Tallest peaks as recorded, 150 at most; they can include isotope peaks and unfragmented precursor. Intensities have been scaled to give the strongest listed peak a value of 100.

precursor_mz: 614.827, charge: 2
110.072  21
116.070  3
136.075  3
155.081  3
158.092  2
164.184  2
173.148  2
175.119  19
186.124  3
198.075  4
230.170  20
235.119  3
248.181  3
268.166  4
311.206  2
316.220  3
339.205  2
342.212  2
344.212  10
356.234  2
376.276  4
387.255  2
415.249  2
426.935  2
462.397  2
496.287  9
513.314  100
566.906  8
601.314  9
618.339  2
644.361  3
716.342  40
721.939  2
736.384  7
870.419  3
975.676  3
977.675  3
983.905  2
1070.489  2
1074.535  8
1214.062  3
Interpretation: (+229.16)-NAGEDPGLAR (confidence 0.99)
Mods: a TMT 6/10/11-plex tag on the N-terminus | Molecular formula: C48[13C]4H86N15[15N]O18 | Intensity explained: 70% | Protein match: Dermcidin (DCD, P81605) | Residues: 44-53 | Order not fixed by the main ion series: G3-E4, P6-G7, L8-A9
Peaks accounted for:
mz,ion
513.31,y5
716.34,b5
230.17,tag ion
175.12,y1
344.21,b1
496.29,y5-NH3
601.31,b4
268.17,int(PGL)
155.08,int(PG)
870.42,b7
316.22,a1
339.21,int(PGLA)
415.25,b2
158.09,y1-NH3
342.21,y3-NH3
387.26,a2

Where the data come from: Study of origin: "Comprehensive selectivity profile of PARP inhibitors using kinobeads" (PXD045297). The origin of the sample is Homo sapiens. Recorded for this sample: material: lysate mix of HEK293, K-562, HepG2 cells and placenta; method: kinobeads pull-down, TMT labelled. The digestion used trypsin.